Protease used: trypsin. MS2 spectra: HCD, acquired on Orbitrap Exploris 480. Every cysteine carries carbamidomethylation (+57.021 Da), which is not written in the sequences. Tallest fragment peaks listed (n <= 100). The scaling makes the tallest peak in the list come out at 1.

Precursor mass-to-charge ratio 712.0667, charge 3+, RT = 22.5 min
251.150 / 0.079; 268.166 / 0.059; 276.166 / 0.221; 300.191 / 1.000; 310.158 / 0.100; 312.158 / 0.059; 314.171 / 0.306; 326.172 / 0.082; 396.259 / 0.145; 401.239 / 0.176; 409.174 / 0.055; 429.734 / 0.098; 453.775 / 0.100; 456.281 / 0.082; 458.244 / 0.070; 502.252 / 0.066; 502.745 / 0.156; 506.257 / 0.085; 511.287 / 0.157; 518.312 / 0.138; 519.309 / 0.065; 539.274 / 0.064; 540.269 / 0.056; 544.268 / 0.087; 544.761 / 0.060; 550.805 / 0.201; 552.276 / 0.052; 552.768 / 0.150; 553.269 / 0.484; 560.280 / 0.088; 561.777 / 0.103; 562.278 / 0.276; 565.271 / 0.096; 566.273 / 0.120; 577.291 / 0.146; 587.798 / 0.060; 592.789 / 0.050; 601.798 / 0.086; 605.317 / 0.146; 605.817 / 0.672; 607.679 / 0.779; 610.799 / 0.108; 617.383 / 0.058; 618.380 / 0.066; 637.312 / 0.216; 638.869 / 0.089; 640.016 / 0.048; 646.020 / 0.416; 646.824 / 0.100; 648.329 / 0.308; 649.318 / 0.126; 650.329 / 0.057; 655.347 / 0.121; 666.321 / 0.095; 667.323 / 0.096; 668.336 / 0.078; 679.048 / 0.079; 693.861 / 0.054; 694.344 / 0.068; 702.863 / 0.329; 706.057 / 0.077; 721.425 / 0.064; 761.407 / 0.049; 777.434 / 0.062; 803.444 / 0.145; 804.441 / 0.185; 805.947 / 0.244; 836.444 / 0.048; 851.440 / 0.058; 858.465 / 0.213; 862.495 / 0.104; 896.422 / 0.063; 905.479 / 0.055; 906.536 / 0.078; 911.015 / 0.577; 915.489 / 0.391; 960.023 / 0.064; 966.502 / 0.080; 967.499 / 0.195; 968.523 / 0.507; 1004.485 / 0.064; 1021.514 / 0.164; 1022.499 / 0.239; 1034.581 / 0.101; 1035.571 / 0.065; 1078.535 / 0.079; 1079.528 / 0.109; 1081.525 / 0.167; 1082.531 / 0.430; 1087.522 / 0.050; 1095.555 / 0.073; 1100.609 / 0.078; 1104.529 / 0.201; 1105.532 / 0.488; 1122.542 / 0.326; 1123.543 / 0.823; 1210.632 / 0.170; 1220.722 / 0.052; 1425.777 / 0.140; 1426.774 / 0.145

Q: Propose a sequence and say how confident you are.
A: VVDPLGKPLDGKGPIAATETR
Probability correct: 99%
Other contenders: none

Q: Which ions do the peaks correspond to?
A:
607.679,y18+++
911.015,y18++
968.523,y19++
646.020,y19+++
915.489,y9+
648.329,y6+
314.171,b3+
805.947,y16++
276.166,y2+
858.465,y8+
550.805,y11++
511.287,PLDGK internal
577.291,y5+
396.259,PLGK internal
1426.774,y14+ 13C
1425.777,y14+
862.495,y17++
1034.581,b10+
429.734,y8++
638.869,b13++
506.257,y4+
326.172,DPL internal
679.048,y20+++
1100.609,y11+
706.057,prec-H2O+++
458.244,y9++
960.023,y19-NH3++
777.434,y15++
268.166,PLG internal
761.407,y7+
Apparently also in the isolation window: LVKDYGEVPFVR (2+, m/z 711.39): b4+ 456.281, y7+ 803.444, y8+ 966.502, y9+ 1081.525